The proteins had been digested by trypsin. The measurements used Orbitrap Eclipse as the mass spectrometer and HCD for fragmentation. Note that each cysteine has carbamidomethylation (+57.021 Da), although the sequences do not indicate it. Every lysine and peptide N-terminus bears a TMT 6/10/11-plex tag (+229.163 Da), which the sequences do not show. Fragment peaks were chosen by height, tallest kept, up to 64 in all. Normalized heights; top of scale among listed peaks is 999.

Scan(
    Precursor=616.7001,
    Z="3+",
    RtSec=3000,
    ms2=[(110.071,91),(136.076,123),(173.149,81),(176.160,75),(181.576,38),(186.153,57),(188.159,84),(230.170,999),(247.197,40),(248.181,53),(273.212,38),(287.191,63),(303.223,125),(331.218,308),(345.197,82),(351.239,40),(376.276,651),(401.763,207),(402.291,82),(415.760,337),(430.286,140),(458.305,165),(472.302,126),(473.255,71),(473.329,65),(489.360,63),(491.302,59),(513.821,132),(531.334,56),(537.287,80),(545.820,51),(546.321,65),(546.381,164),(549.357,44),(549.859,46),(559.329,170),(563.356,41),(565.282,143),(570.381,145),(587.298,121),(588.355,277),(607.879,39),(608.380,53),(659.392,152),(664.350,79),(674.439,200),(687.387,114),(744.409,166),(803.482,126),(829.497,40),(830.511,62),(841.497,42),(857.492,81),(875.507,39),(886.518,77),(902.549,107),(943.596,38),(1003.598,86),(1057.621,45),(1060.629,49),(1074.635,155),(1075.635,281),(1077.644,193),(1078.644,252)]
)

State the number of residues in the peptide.
10 residues long.

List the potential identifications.
#1 KNEIM[+15.9949]VAPDK	99%

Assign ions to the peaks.
y1 (376.276) | y2 (491.302) | y3 (588.355) | y4 (659.392) | b2²⁺ (351.239) | b3 (830.511) | b3²⁺ (415.760) | b4 (943.596) | b4²⁺ (472.302) | b5²⁺ (545.820) | y6-CH4SO (841.497) | cleaved tag (230.170) | b5²⁺+i (546.321)